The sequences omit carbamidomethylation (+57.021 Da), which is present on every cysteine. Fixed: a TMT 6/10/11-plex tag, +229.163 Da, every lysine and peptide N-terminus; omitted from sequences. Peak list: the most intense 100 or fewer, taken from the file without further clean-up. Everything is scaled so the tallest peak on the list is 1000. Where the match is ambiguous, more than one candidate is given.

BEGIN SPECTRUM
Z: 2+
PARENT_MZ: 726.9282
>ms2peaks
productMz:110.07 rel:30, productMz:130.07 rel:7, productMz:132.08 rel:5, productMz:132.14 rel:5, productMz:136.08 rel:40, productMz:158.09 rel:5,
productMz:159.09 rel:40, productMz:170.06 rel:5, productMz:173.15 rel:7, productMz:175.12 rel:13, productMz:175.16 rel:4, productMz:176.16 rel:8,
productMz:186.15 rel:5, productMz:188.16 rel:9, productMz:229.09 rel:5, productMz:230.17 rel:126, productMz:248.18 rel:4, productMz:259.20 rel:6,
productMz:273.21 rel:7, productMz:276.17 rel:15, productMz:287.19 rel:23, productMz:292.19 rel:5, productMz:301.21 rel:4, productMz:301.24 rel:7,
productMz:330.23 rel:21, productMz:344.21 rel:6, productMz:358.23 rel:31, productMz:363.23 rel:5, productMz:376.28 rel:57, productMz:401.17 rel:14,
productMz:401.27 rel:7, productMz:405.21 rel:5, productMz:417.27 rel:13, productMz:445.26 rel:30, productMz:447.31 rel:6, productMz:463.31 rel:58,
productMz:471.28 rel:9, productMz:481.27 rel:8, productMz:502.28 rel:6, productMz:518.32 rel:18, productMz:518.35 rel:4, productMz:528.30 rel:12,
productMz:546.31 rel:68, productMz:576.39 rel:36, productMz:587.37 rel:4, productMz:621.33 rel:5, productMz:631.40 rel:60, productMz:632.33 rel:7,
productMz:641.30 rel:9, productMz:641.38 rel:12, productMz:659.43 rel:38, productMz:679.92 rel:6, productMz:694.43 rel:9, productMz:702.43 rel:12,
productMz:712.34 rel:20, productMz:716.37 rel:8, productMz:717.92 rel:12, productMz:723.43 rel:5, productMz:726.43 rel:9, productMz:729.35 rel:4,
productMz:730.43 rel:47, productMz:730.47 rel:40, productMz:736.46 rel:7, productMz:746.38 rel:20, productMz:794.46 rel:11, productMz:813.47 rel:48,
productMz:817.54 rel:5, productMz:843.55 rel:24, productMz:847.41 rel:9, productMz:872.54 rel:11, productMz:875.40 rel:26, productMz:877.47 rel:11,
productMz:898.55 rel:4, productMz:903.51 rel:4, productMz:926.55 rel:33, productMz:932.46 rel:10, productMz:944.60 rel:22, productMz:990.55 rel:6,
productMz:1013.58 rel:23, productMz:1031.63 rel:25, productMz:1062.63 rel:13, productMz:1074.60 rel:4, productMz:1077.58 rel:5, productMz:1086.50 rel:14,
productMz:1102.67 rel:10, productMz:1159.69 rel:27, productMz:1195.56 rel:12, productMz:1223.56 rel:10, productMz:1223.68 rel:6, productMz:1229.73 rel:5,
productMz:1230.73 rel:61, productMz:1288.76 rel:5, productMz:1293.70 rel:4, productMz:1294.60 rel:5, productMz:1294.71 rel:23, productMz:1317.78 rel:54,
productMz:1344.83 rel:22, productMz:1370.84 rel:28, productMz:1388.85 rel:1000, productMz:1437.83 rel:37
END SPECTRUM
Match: GASTIAM(+15.99)LSK
P(correct): 0.99
PTMs: oxidation on M7
Calculated monoisotopic mass: 1451.8423 Da
Bonds covered: 9 of 9
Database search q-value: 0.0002
Precursor neutral mass: 1451.842 Da
Ions assigned: 230.17 tag ion, 546.31 b4, 463.31 y2, 376.28 y1, 813.47 b7-CH4SO, 730.43 b6, 730.47 y5-CH4SO, 659.43 y4-CH4SO, 576.39 y3, 926.55 b8-CH4SO, 358.23 b2, 445.26 b3, 1031.63 y8-CH4SO, 843.55 y6-CH4SO, 1013.58 b9-CH4SO, 287.19 b1, 944.60 y7-CH4SO, 330.23 a2, 518.32 a4, 417.27 a3, 717.92 precursor-H2O 2+, 702.43 a6, 528.30 b4-H2O, 641.38 b5-H2O, 794.46 y5, 877.47 b7, 1102.67 y9-CH4SO, 990.55 b8, 259.20 a1, 723.43 y4, 1077.58 b9

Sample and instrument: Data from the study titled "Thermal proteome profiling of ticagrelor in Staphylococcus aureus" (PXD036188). Organism(s): Staphylococcus aureus. The sample: tmt mix: ticagrelor doses and temperatures (2D thermal proteome profiling). Cleaved with trypsin. The measurements were made on Q Exactive.